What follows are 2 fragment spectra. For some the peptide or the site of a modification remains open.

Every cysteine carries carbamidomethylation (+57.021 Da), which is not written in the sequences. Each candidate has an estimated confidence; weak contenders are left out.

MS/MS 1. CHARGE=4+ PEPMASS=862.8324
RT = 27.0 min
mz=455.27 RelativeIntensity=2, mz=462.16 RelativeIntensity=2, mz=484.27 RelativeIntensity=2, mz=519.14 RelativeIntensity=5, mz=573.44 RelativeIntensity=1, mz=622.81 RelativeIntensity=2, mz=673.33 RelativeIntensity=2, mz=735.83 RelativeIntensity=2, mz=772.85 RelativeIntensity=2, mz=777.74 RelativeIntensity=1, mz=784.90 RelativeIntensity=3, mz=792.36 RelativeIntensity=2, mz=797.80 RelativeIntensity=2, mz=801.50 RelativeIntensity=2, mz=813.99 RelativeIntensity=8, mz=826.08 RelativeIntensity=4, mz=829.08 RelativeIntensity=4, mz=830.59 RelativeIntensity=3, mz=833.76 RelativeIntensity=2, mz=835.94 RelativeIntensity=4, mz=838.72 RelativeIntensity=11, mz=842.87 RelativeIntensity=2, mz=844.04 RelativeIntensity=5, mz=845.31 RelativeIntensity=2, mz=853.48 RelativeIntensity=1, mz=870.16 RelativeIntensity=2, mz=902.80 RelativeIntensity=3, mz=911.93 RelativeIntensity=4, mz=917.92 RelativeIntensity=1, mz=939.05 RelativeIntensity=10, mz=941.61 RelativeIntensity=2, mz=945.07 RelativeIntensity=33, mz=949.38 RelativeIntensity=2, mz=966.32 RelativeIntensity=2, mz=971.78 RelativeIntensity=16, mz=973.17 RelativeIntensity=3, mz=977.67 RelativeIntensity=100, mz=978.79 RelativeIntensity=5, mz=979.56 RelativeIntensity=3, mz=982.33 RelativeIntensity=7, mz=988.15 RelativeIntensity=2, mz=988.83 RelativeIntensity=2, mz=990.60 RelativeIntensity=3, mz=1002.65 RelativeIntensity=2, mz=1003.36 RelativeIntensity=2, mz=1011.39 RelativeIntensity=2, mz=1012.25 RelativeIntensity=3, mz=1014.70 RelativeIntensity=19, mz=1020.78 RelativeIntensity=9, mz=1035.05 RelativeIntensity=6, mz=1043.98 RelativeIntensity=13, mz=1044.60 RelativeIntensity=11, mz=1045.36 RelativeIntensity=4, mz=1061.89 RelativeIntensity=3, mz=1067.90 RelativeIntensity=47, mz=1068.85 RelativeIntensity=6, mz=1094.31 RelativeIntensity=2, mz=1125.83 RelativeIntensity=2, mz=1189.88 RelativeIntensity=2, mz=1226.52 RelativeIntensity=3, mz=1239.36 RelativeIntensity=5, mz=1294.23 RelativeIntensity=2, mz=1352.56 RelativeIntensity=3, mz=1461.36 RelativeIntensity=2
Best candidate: SCAAEPEVEPEAHEGDGDKKGSAEGS[Phospho]S[Phospho]DEEGK (0.40) or SCAAEPEVEPEAHEGDGDKKGS[Phospho]AEGS[Phospho]SDEEGK (0.30) or SCAAEPEVEPEAHEGDGDKKGS[Phospho]AEGSS[Phospho]DEEGK (0.20)
Too few site-determining ions to place the modification firmly.
Peak assignments for the first candidate:
| m/z | ion |
|---|---|
| 1352.56 | y25++ |
| 945.07 | y26+++ |
| 977.67 | y27+++ |
| 1043.98 | y29+++ |
| 1067.90 | y30+++ |
| 519.14 | b5 |
| 844.04 | b8 |
| 973.17 | b9 |
| 870.16 | y8-H3PO4 |
| 1012.25 | y19-H2O++ |
| 939.05 | y26-H2O+++ |
| 1014.70 | y28-NH3+++ or y28-H2O+++ |
| 838.72 | precursor-H3PO4++++ |

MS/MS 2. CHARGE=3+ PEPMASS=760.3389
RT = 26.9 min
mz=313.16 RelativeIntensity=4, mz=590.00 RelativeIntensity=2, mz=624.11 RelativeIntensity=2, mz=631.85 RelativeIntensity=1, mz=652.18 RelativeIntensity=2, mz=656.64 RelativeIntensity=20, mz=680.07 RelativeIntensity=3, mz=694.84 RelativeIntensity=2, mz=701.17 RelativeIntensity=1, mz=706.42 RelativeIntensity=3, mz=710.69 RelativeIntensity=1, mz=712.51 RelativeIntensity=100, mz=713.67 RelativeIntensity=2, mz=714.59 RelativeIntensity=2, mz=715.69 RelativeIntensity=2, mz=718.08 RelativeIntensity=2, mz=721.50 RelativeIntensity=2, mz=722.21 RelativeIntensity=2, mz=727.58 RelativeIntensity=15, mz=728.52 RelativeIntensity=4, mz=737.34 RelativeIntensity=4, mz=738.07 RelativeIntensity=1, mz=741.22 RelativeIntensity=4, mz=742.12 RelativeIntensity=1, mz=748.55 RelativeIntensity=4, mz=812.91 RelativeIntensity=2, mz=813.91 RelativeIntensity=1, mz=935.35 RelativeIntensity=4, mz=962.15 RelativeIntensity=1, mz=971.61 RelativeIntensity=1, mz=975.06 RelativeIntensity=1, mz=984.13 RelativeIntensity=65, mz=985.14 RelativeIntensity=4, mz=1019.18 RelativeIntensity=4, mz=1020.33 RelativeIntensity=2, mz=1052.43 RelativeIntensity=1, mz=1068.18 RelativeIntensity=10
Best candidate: GSPAPSSASSSASDLSRS[Phospho]PAHSR (0.40) or GSPAPSSASSSASDLSRSPAHS[Phospho]R (0.15) or GSPAPSSASSSASDLS[Phospho]RSPAHSR (0.05) or GSPAPSSASS[Phospho]SASDLSRSPAHSR (0.05) or none of these (0.35)
Too few site-determining ions to place the modification firmly.
Peak assignments for the first candidate:
| m/z | ion |
|---|---|
| 984.13 | y19++ |
| 656.64 | y19+++ |
| 1068.18 | y21++ |
| 712.51 | y21+++ |
| 313.16 | b4 |
| 1019.18 | y21-H3PO4++ |
| 727.58 | precursor-H3PO4+++ |

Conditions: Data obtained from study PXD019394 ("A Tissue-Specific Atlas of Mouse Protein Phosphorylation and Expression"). The analysed material came from Mus musculus. Part of a tissue atlas of mouse protein expression and phosphorylation across nine tissues. These runs hold brain protein expression profiled by GeLC-MS, with 12 gel slices, and testis phosphoproteome profiled by SCX fractionation and IMAC enrichment, with 12 fractions each injected twice. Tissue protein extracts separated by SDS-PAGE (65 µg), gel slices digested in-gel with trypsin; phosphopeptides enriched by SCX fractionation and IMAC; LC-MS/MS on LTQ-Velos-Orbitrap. Sample conditions: run type: fraction series; material: testis; extract: phosphopeptides, SCX-IMAC enrichment; fraction: 12. The digest was prepared with trypsin. The fragmentation method was CID. Fragment tolerance: 0.5 m/z.